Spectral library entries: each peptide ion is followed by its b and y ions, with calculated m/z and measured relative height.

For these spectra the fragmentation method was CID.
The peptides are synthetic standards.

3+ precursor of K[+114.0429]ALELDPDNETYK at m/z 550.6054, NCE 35
314.182   1% "b2"
335.200   1% "b5(2+)"
392.714   22% "b6(2+)"
411.224   1% "y3"
427.266   2% "b3"
433.698   100% "y7(2+)"
441.240   2% "b7(2+)"
491.212   12% "y8(2+)"
498.753   3% "b8(2+)"
540.266   1% "y4"
556.309   5% "b4"
612.275   1% "y10(2+)"
654.309   5% "y5"
669.393   8% "b5"
670.820   4% "b11(2+)"
752.352   1% "b12(2+)"
769.336   2% "y6"
784.420   44% "b6"
866.389   22% "y7"

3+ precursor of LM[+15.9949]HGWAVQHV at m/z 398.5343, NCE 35
118.086   2% "y1"
199.596   1% "b3(2+)"
228.107   5% "b4(2+)"
241.640   36% "y4(2+)"
255.145   15% "y2"
277.158   17% "y5(2+)"
321.147   100% "b5(2+)"
356.665   54% "b6(2+)"
370.198   45% "y6(2+)"
383.204   57% "y3"
406.200   3% "b7(2+)"
455.207   8% "b4"
467.238   16% "y8(2+)"
470.229   10% "b8(2+)"
482.272   96% "y4"
538.758   68% "b9(2+)"
540.756   53% "y9(2+)"
553.309   74% "y5"
641.286   14% "b5"
712.324   21% "b6"
796.410   1% "y7"
811.392   2% "b7"
939.451   2% "b8"

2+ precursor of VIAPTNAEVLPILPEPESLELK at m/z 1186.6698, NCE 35
634.361   2% "y11(2+)"
667.377   1% "b7"
682.887   1% "y12(2+)"
739.429   2% "y13(2+)"
788.963   1% "y14(2+)"
796.420   4% "b8"
815.451   8% "y7"
895.488   9% "b9"
1008.572   16% "b10"
1041.546   41% "y9"
1045.075   5% "y19(2+)"
1080.594   8% "y20(2+)"
1105.625   3% "b11"
1154.630   15% "y10"
1218.709   4% "b12"
1267.714   2% "y11"
1331.793   9% "b13"
1364.767   100% "y12"
1477.851   21% "y13"
1557.889   1% "b15"
1576.920   6% "y14"
1705.962   3% "y15"
1776.999   1% "y16"

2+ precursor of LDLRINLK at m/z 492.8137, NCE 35
147.113   1% "y1"
260.197   1% "y2"
378.758   100% "y6(2+)"
436.272   3% "y7(2+)"
498.303   1% "b4"
611.388   2% "b5"
725.430   3% "b6"
756.509   1% "y6"
838.515   5% "b7"

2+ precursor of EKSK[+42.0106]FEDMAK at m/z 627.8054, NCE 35
218.150   7% "y2"
258.145   9% "b2"
345.177   5% "b3"
349.190   46% "y3"
370.668   3% "y6(2+)"
396.200   2% "b6(2+)"
453.714   2% "b7(2+)"
464.217   27% "y4"
499.237   12% "y8(2+)"
515.282   8% "b4"
554.753   4% "b9(2+)"
563.284   34% "y9(2+)"
593.260   27% "y5"
662.351   9% "b5"
740.328   50% "y6"
791.393   12% "b6"
906.420   29% "b7"
910.434   24% "y7"
997.466   100% "y8"
1037.461   4% "b8"
1108.498   17% "b9"
1125.561   2% "y9"

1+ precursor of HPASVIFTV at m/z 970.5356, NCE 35
306.156   2% "b3"
366.202   5% "y3"
393.188   3% "b4"
479.286   2% "y4"
492.257   14% "b5"
578.355   1% "y5"
605.341   64% "b6"
665.387   10% "y6"
736.424   27% "y7"
752.409   84% "b7"
833.477   95% "y8"
853.457   100% "b8"

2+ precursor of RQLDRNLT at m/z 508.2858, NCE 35
233.150   3% "y2"
257.143   1% "b4(2+)"
285.167   8% "b2"
335.193   55% "b5(2+)"
347.193   3% "y3"
392.215   78% "b6(2+)"
398.251   21% "b3"
430.235   8% "y7(2+)"
448.757   100% "b7(2+)"
503.294   100% "y4"
513.278   61% "b4"
618.321   12% "y5"
669.379   5% "b5"
731.405   12% "y6"
859.463   28% "y7"